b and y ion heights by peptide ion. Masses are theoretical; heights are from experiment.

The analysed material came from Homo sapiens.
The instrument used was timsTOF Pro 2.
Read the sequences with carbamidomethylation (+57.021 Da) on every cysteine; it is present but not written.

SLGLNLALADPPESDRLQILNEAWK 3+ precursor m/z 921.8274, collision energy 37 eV
598.356 / 100.0 b6
991.503 / 92.5 y17++
1197.127 / 86.2 y21++
1048.045 / 76.3 y18++
898.471 / 61.2 y15++
533.272 / 51.3 y4
1309.185 / 47.5 b24++
669.393 / 46.2 b7
485.272 / 27.5 b5
955.984 / 26.2 y16++
1083.563 / 13.7 y19++

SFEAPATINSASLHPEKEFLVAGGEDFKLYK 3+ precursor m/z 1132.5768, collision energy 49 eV
364.150 / 100.0 b3
985.517 / 98.6 y17++
955.468 / 87.5 b18++
1481.271 / 77.8 y27++
603.277 / 73.6 b6
1189.623 / 65.3 y21++
1127.573 / 62.5 y10
1290.161 / 59.7 y23++
1226.642 / 51.4 y11
1397.227 / 48.6 y25++
999.515 / 38.9 y8
1056.536 / 34.7 y9
435.187 / 31.9 b4
704.325 / 30.6 b7
532.240 / 20.8 b5
1346.703 / 20.8 y24++
698.424 / 19.4 y5
1523.749 / 16.7 b15
1085.544 / 13.9 b20++

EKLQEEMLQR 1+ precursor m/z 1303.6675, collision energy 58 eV
757.373 / 100.0 b6
547.302 / 83.9 y4
1001.497 / 70.9 b8
676.345 / 61.3 y5
1046.530 / 17.7 y8
1174.625 / 16.1 y9

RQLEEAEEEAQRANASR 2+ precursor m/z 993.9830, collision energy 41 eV
873.465 / 100.0 y8
1331.630 / 93.0 y12
1002.508 / 86.0 y9
985.458 / 75.4 b8
527.294 / 70.2 b4
333.188 / 57.9 y3
674.369 / 43.8 y6
1185.538 / 35.1 b10
656.336 / 19.3 b5

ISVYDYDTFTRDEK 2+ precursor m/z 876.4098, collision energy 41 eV
391.182 / 100.0 y3
1011.474 / 96.7 y8
276.155 / 81.5 y2
1289.564 / 70.7 y10
463.255 / 60.9 b4
741.345 / 59.8 b6
1174.537 / 59.8 y9
300.192 / 58.7 b3
896.447 / 57.6 y7
1551.696 / 56.5 y12
547.283 / 48.9 y4
578.282 / 44.6 b5
856.372 / 42.4 b7
1361.637 / 39.1 b11
1638.728 / 27.2 y13
147.113 / 25.0 y1
795.400 / 25.0 y6
1452.628 / 25.0 y11
648.331 / 12.0 y5
1476.664 / 12.0 b12

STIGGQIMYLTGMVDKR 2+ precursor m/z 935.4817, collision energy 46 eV
806.419 / 100.0 y7
303.214 / 92.4 y2
919.503 / 84.5 y8
705.371 / 83.2 y6
1213.607 / 82.2 y10
1082.566 / 71.6 y9
544.273 / 66.0 b6
1326.691 / 45.6 y11
657.357 / 32.7 b7
517.309 / 29.4 y4
302.171 / 22.8 b3
359.193 / 22.8 b4
648.350 / 22.4 y5
951.460 / 19.8 b9
418.241 / 16.8 y3
416.214 / 16.5 b5
1568.792 / 14.9 y14
1511.771 / 13.2 y13
1222.614 / 12.9 b12
788.397 / 11.6 b8
1454.749 / 8.6 y12
1165.592 / 7.9 b11
1681.876 / 6.9 y15
1064.545 / 3.6 b10
1353.654 / 3.3 b13
1567.750 / 3.3 b15